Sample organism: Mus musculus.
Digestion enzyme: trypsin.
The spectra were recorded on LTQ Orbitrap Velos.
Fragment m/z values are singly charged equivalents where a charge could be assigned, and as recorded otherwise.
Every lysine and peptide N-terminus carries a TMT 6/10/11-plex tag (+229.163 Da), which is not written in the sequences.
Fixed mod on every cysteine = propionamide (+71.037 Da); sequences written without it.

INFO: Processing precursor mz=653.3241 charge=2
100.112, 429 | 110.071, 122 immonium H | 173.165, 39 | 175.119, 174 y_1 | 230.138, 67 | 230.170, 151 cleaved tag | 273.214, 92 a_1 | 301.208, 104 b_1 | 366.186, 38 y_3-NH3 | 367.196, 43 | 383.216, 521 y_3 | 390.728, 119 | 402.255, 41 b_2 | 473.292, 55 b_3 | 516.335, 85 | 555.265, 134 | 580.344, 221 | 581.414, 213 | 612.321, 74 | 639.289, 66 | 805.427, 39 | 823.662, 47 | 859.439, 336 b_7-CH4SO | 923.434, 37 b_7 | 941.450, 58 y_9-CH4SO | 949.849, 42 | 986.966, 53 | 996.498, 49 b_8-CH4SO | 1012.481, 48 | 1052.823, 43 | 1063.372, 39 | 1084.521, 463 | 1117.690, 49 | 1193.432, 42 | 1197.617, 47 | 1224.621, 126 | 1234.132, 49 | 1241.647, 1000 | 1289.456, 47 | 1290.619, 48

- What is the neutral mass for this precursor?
  Neutral mass = 2 × (m/z − 1.00728) = 1304.634 Da.

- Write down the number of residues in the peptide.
  Number of residues: 10.

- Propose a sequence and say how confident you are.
  ATASTM(ox)DHAR
Assignment confidence: 0.99